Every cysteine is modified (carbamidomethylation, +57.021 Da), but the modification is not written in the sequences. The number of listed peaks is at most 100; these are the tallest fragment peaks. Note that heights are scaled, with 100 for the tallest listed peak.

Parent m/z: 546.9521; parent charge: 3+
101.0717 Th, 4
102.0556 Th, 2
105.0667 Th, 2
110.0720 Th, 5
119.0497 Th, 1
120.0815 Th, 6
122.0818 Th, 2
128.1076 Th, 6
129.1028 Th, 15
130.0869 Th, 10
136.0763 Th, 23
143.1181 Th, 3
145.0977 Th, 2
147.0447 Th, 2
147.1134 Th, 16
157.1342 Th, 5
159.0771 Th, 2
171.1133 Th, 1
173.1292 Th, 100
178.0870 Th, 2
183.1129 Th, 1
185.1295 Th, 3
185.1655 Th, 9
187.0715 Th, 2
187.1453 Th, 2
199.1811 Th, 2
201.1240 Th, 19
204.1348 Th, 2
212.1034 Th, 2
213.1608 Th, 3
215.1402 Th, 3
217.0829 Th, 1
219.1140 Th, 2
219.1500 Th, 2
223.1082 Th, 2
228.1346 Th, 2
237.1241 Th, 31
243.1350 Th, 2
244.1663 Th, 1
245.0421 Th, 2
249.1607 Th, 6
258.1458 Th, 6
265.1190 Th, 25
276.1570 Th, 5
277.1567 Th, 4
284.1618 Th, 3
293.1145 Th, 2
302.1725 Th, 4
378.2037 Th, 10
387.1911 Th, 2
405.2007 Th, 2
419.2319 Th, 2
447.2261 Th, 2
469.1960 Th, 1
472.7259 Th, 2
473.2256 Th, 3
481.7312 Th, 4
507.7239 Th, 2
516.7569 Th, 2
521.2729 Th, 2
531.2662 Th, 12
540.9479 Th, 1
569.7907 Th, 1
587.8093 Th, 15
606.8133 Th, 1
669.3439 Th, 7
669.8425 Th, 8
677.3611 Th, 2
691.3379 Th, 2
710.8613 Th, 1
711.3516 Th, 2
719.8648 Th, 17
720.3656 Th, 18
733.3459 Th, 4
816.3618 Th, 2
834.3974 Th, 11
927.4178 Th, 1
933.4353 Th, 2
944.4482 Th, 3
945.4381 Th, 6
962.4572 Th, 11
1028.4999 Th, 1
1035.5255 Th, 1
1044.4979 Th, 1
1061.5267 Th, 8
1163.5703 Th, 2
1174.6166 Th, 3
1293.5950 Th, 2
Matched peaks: y1 (147.1134) | y2 (276.1570) | y3 (405.2007) | y6 (733.3459) | y7 (834.3974) | y8 (962.4572) | y8 2+ (481.7312) | y9 (1061.5267) | y9 2+ (531.2662) | y10 (1174.6166) | y10 2+ (587.8093) | y11 2+ (669.3439) | y12 2+ (719.8648) | b2 (201.1240) | b3 (302.1725) | y1-H2O (129.1028) | y1-NH3 (130.0869) | y2-H2O (258.1458) | y3-H2O (387.1911) | y8-H2O (944.4482) | y8-NH3 (945.4381) | y8-H2O 2+ (472.7259) | y9-NH3 (1044.4979) | y12-H2O 2+ (710.8613) | y12-NH3 2+ (711.3516) | b2-H2O (183.1129) | b3-H2O (284.1618) | b4-H2O (447.2261) | a2 (173.1292) | precursor-H2O 3+ (540.9479) | internal TG (159.0771) | internal LV-CO (185.1655) | internal IT-CO (187.1453) | internal LV (213.1608) | internal IT (215.1402) | internal VQ (228.1346) | internal TY-CO (237.1241) | internal YL-CO (249.1607) | internal TY (265.1190) | internal YL (277.1567) | internal ITY (378.2037) | immonium Q (101.0717) | immonium E (102.0556) | immonium Y (136.0763) | y11 2+ iso1 (669.8425) | y12 2+ iso1 (720.3656)
Interpretation: SITYLVQTGRDEEK (confidence 99%)
Calculated monoisotopic mass: 1637.8261 Da
Precursor mass error: +5.1 ppm
Source protein: Cytoplasmic aconitate hydratase (ACO1, P21399)

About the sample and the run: The biological source of the sample is Homo sapiens. Fragmentation used: HCD.